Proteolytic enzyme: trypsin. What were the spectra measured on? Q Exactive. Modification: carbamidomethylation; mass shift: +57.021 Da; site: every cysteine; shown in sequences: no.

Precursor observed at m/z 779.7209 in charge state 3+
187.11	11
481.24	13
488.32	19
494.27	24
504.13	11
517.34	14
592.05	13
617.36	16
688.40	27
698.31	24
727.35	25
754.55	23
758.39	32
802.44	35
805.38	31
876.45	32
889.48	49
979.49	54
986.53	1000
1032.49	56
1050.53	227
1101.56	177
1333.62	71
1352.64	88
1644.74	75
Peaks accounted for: {"y4": 488.32, "y5 +E": 617.36, "y6 +A": 688.40, "y7 +N": 802.44, "y8 +S": 889.48, "y9 +P": 986.53, "y10 +D": 1101.56, "b2 +SV": 187.11, "b10": 979.49, "b11 +A": 1050.53, "b8-H2O": 805.38, "b10-H2O++": 481.24, "b11-H2O": 1032.49, "b13-H2O": 1333.62}
ID: SVHPDSLSVGAWDPSNAESLIR (confidence 90%)
Modified residues: none
Chemical formula: C101H157N29O35
Backbone bonds with an ion: 10 of 21
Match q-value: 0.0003
Precursor neutral mass: 2336.141 Da
Order taken from the database: S1-V2, H3-G10, S19-R22